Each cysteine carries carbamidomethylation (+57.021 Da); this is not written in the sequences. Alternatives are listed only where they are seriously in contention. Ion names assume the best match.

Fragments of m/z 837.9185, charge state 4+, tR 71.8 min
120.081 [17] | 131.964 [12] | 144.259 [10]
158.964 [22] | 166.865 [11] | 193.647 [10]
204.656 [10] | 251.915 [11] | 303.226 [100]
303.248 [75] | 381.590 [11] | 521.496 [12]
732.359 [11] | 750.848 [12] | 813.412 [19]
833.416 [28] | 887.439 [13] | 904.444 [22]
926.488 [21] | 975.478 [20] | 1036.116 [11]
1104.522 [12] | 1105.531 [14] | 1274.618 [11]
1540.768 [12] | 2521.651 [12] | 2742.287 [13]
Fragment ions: {"904.444": "y8", "926.488": "b9", "975.478": "y9", "813.412": "b8", "120.081": "imm. F", "1105.531": "y10 13C", "1104.522": "y10", "1274.618": "y12", "732.359": "y6"}
Best candidate: KQVGEAEAIFGTVTTQEVADAVEAATNQSLDR
Estimated confidence: 90%
Calculated mass: 3347.6481 Da | Bond coverage: 7 of 31 | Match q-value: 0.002

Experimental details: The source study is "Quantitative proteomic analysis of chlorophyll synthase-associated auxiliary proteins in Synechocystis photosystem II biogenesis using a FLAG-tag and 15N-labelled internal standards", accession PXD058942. The sample analysed here came from Synechocystis sp. PCC 6803. Conditions of this sample: strain: FLAG-ChlG/ΔchlG/ΔhliC; genotype: FLAG-tagged ChlG, chlG deletion, hliC knockout; material: thylakoid membranes; treatment: high light (300 µmol photons m-2 s-1); time: 2 h high light; medium: BG11; extract: anti-FLAG pulldown of FLAG-ChlG complexes. Peptides were produced with trypsin as the protease. Acquisition was done on Q Exactive HF.